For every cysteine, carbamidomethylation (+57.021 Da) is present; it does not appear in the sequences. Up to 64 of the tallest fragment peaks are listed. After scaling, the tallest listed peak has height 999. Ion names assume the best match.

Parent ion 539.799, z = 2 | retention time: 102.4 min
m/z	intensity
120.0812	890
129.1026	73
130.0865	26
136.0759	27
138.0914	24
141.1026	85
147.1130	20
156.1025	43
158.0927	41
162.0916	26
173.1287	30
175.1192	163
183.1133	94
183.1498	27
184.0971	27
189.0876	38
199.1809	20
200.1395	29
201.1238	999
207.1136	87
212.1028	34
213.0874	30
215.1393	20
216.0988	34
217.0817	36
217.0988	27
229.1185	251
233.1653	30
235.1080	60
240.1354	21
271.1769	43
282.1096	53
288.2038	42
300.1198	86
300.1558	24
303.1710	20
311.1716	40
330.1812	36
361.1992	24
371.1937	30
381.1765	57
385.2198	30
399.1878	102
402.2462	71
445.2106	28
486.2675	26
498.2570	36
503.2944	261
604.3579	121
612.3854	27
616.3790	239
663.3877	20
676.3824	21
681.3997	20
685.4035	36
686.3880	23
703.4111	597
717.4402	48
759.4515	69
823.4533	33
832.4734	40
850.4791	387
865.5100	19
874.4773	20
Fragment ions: 120.0812 -> Imm-F, 158.0927 -> y1-NH3, 175.1192 -> y1, 201.1238 -> a2, 207.1136 -> int FS-CO, 215.1393 -> int LT, 216.0988 -> int TN, 217.0988 -> int FS-H2O, 229.1185 -> b2, 235.1080 -> int FS, 271.1769 -> y2-NH3, 288.2038 -> y2, 385.2198 -> y3-NH3, 402.2462 -> y3, 445.2106 -> b4-H2O, 486.2675 -> y4-NH3, 503.2944 -> y4, 616.3790 -> y5, 685.4035 -> y6-H2O, 686.3880 -> y6-NH3, 703.4111 -> y6, 832.4734 -> y7-H2O, 850.4791 -> y7
Top candidate: DLFSLTNLR
ID confidence: very high, 99%
Next best: none
Modified residues: none
Calculated mass: 1077.5819 Da
Share of listed intensity explained: 73%
Bond coverage: 7 of 8
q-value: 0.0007
Measured neutral mass: 1077.583 Da

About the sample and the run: Conditions of this sample: organism: Clostridium kluyveri-dominated enrichment culture; material: cell pellet; medium: mineral medium. The peptides come from proteins digested with trypsin. MS/MS on Q Exactive, fragmentation by HCD.